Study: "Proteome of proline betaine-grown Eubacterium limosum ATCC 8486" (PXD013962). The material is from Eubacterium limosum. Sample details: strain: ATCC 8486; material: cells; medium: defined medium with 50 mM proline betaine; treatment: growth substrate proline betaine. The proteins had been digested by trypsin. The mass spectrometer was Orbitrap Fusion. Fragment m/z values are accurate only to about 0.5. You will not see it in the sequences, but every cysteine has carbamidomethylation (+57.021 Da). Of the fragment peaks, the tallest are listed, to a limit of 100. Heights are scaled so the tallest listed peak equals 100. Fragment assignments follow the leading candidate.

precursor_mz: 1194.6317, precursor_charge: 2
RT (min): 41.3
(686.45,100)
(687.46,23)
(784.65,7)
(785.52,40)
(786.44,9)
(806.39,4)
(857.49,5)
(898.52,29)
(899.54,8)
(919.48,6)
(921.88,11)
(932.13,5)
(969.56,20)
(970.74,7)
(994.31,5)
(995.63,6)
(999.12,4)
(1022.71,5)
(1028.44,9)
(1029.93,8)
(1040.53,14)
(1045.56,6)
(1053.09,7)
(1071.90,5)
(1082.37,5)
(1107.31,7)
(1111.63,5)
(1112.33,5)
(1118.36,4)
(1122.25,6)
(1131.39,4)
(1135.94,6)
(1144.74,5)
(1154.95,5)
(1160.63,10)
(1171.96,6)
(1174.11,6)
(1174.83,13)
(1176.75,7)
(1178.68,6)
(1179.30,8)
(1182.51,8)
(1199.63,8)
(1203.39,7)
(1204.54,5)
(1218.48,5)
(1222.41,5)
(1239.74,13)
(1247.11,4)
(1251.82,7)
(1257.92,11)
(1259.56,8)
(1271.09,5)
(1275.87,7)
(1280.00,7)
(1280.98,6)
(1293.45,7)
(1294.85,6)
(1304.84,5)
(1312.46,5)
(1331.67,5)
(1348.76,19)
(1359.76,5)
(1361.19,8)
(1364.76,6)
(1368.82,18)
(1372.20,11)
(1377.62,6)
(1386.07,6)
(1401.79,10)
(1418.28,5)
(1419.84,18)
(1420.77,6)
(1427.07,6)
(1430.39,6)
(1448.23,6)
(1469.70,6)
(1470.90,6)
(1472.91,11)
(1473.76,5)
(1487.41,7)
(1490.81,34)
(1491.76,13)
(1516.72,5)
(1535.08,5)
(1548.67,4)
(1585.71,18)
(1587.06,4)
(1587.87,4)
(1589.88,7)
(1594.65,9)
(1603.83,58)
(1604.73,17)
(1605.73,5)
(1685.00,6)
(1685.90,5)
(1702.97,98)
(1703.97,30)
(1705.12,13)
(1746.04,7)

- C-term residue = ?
  K, that is, lysine.

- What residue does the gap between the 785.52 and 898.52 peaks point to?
  Subtraction gives 113.00, which matches the residue mass of leucine or isoleucine (L/I) (113.08).

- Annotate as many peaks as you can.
  686.45 = y(6)+, 785.52 = y(7)+ +V, 898.52 = y(8)+ +L, 969.56 = y(9)+ +A, 1040.53 = y(10)+ +A, 1111.63 = y(11)+ +A, 1239.74 = y(12)+ +Q, 1368.82 = y(13)+ +E, 1746.04 = y(16)+ +YIT, 806.39 = b(7)+, 919.48 = b(8)+ +I, 1348.76 = b(12)+, 1419.84 = b(13)+ +A, 1490.81 = b(14)+ +A, 1603.83 = b(15)+ +L, 1702.97 = b(16)+ +V, 1022.71 = y(10)-H2O+, 1331.67 = b(12)-NH3+, 1401.79 = b(13)-H2O+, 1685.00 = b(16)-H2O+, 687.46 = y(6)+ 13C, 786.44 = y(7)+ 13C, 899.54 = y(8)+ 13C, 970.74 = y(9)+ 13C, 1420.77 = b(13)+ 13C, 1491.76 = b(14)+ 13C, 1604.73 = b(15)+ 13C, 1703.97 = b(16)+ 13C

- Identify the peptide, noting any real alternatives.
  EETAVIYITEQAAALVPEAIEK
Confidence: 99%
Other possibilities: n/a

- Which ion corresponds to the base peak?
  The peak at m/z 686.45 comes from y(6)+, that is, the last 6 residues (PEAIEK), charge 1+.